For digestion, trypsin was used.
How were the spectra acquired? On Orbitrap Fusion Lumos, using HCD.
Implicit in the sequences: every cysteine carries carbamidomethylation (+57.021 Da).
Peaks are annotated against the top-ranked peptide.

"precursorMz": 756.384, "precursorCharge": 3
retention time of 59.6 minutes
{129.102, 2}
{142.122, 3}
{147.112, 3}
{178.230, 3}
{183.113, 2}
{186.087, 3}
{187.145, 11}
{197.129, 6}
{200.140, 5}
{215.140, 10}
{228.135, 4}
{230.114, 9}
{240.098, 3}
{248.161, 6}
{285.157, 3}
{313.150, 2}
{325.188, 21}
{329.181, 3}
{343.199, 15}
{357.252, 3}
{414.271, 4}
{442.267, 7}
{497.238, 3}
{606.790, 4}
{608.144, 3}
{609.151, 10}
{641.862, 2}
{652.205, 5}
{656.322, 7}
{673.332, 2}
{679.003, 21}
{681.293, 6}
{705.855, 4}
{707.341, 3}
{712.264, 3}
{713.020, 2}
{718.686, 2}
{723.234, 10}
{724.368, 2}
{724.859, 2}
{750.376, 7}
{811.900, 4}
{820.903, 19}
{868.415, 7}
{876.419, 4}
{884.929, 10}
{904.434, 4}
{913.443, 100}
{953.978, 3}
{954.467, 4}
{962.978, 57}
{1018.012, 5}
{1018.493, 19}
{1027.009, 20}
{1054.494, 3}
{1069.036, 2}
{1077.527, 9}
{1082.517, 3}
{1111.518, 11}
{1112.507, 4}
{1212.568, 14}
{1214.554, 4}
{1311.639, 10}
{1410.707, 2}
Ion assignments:
* 147.112 = y1+ +K
* 248.161 = y2+ +T
* 868.415 = y7+
* 1054.494 = y8+ +W
* 1111.518 = y9+ +G
* 1212.568 = y10+ +T
* 606.790 = y10++
* 1311.639 = y11+ +V
* 656.322 = y11++
* 1410.707 = y12+ +V
* 705.855 = y12++
* 820.903 = y14++ +ET
* 884.929 = y15++ +Q
* 913.443 = y16++ +G
* 962.978 = y17++ +V
* 1027.009 = y18++ +Q
* 1077.527 = y19++ +T
* 718.686 = y19+++
* 215.140 = b2+ +LT
* 343.199 = b3+ +Q
* 442.267 = b4+ +V
* 129.102 = y1-H2O+
* 811.900 = y14-H2O++
* 876.419 = y15-NH3++
* 904.434 = y16-H2O++
* 953.978 = y17-H2O++
* 954.467 = y17-NH3++
* 1018.012 = y18-H2O++
* 1018.493 = y18-NH3++
* 197.129 = b2-H2O+
* 325.188 = b3-H2O+
* 187.145 = a2+
* 414.271 = a4+
* 750.376 = precursor-H2O+++
* 186.087 = int(GQ)
* 200.140 = int(QV-CO)
* 228.135 = int(QV)
* 230.114 = int(TQ)
* 285.157 = int(QVG)
* 329.181 = int(TQV)
Peptide call: LTQVGQETVVTGWGYRDETK
P(correct): 99%
Mods: none
Monoisotopic mass: 2266.1230 Da
Share of listed intensity explained: 81%
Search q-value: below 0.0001